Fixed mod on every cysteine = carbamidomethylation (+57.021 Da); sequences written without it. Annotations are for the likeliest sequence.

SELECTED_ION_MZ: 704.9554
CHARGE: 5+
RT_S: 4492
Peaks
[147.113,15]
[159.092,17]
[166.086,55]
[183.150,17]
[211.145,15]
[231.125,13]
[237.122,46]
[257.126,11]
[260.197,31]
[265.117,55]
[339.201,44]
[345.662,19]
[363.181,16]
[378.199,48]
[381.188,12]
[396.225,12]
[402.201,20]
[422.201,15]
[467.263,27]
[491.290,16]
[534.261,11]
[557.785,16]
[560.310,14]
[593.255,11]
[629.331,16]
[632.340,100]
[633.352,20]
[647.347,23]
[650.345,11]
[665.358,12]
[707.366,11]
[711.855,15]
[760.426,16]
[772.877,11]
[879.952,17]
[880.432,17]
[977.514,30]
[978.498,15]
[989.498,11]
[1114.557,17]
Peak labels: y1 (147.113) | imm. W (159.092) | GAQ internal (257.126) | y2 (260.197) | b3-H2O (363.181) | b3 (381.188) | b7++ (402.201) | y11++ (557.785) | y6-H2O (632.340) | y6 (650.345) | y13++ (707.366) | y14++ (772.877) | b16++ (879.952) | y10 (977.514) | y11 (1114.557)
What it could be:
* DKHPDLPLAVYHVSGEFAMLWHGAQAGAFDLK - strong
PTMs: none; Chemical formula: C163H238N42O44S; Theoretical neutral mass: 3519.7398 Da; Precursor error: +0.2 ppm; Cleavages seen: 10 of 31; Protein's organism: Homo sapiens; Neutral mass: 3519.741 Da; Residues the ladder does not order: D1-H3, P4-P7, L8-E16, F17-A18, L20-W21, G23-A26, G27-D30

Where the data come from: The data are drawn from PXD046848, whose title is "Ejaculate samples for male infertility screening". The sample comes from Homo sapiens. Enzymatic digestion was performed using trypsin. Spectrometer: Q Exactive HF.